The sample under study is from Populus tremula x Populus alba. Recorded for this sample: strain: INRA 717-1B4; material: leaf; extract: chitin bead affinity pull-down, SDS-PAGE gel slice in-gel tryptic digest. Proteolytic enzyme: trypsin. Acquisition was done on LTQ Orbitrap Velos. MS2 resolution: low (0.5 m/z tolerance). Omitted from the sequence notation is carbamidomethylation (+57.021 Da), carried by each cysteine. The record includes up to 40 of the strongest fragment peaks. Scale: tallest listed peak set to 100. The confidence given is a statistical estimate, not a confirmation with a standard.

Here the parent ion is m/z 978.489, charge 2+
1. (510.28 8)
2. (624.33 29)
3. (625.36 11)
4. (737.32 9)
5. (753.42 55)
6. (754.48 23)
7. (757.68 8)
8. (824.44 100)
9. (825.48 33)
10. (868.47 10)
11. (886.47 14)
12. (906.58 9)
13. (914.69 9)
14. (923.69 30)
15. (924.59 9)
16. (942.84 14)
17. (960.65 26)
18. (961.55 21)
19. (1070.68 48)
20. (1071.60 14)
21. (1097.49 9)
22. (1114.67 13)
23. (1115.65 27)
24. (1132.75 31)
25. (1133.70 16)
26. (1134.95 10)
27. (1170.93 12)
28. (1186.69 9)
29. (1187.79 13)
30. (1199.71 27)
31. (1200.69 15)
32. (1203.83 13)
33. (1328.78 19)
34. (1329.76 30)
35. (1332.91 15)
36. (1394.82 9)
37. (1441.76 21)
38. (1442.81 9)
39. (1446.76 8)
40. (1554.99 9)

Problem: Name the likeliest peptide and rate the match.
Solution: LNSSLLEEFVAENYTAR [almost certain]

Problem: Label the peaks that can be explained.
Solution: 510.28 y4 | 624.33 y5 | 753.42 y6 | 824.44 y7 | 923.69 y8 | 1070.68 y9 | 1199.71 y10 | 1328.78 y11 | 1441.76 y12 | 1554.99 y13 | 757.68 b7 | 886.47 b8 | 1132.75 b10 | 1203.83 b11 | 1332.91 b12 | 1446.76 b13 | 906.58 y8-NH3 | 868.47 b8-H2O | 1114.67 b10-H2O | 1115.65 b10-NH3 | 1186.69 b11-NH3 | 625.36 y5 iso1 | 754.48 y6 iso1 | 825.48 y7 iso1 | 924.59 y8 iso1 | 1071.60 y9 iso1 | 1133.70 b10 iso1 | 1200.69 y10 iso1 | 1442.81 y12 iso1